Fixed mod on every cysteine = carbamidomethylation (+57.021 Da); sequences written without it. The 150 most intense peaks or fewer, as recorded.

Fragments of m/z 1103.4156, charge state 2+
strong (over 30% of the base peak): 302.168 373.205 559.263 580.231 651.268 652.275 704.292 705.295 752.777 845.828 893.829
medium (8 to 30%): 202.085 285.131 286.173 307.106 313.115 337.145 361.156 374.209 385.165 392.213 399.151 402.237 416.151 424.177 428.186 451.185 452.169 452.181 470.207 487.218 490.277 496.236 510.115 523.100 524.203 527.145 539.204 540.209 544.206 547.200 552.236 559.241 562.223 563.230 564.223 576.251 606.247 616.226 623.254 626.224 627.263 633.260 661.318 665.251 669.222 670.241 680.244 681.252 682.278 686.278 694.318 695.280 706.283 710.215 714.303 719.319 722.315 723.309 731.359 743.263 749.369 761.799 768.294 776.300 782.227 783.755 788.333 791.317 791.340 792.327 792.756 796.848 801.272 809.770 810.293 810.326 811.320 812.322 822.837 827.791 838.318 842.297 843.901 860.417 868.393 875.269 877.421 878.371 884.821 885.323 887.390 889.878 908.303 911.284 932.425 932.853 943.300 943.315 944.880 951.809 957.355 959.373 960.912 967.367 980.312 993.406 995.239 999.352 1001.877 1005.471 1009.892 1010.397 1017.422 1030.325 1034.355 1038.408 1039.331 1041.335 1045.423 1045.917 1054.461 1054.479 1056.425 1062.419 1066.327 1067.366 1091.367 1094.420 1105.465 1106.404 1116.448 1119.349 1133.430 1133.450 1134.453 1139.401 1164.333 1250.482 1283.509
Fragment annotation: b3+ +GGS 202.085; b5+ +YS 452.181; b6+ +Q 580.231; b7+ +A 651.268; b8+ +A 722.315; y3-H2O+ 286.173; y4-H3PO4+ 373.205; y5-H2O+ 552.236; y8-H3PO4+ 731.359; b6-H2O+ 562.223; b7-H2O+ 633.260; b8-H2O+ 704.292; b9-H2O+ 791.340; b9-NH3+ 792.327; b10-H2O+ 878.371; b11-NH3+ 993.406; a8+ 694.318; prec-NH3++ 1094.420; y4-H3PO4+ 13C 374.209; b6-H2O+ 13C 563.230; b7+ 13C 652.275; b8-H2O+ 13C 705.295
Best match: GGSYSQAASSNS[+79.9663]AQGSDVS[+79.9663]LTA with an M+1 precursor [0.25] / GGSYSQAASSNS[+79.9663]AQGSDVSLT[+79.9663]A with an M+1 precursor [0.15] / GGSYSQAASS[+79.9663]NSAQGSDVS[+79.9663]LTA with an M+1 precursor [0.05] / GGSYSQAAS[+79.9663]SNSAQGSDVS[+79.9663]LTA with an M+1 precursor [0.05]
Localization is not certain.

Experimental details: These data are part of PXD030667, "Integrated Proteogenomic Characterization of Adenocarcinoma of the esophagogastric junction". The sample is from Homo sapiens. Digestion of the proteins employed trypsin. Instrument used: autoflex.